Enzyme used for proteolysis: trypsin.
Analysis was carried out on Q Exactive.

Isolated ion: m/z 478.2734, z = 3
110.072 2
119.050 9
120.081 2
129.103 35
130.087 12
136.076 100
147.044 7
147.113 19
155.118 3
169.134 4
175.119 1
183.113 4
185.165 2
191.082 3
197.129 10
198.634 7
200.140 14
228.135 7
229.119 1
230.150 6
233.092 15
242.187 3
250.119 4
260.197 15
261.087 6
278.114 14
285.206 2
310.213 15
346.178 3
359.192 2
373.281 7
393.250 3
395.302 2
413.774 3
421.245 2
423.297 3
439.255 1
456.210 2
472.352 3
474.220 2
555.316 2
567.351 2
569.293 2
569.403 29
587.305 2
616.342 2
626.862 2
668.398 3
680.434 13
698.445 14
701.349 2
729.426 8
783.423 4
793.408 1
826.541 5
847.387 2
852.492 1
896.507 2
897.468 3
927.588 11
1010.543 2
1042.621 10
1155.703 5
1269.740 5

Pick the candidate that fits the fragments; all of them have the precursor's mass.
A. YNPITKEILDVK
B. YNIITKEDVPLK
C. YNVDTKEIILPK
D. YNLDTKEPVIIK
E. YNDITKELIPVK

Answer: D

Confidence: 99%
Labelled peaks:
136.076	immonium Y
129.103	y1-H2O
569.403	y5
147.113	y1
310.213	internal PVI
260.197	y2
200.140	internal NL-CO
278.114	b2
698.445	y6
680.434	y6-H2O
130.087	y1-NH3
927.588	y8
1042.621	y9
197.129	internal PV
228.135	internal NL
373.281	y3
261.087	b2-NH3
230.150	internal TK
1155.703	y10
826.541	y7
1269.740	y11
169.134	internal PV-CO
250.119	a2
413.774	y7 2+
242.187	y2-H2O
423.297	internal PVII
472.352	y4
474.220	internal DTKE
285.206	y5 2+
359.192	internal TKE
847.387	b7-NH3
626.862	y11-NH3 2+
439.255	internal EPVI
229.119	internal LD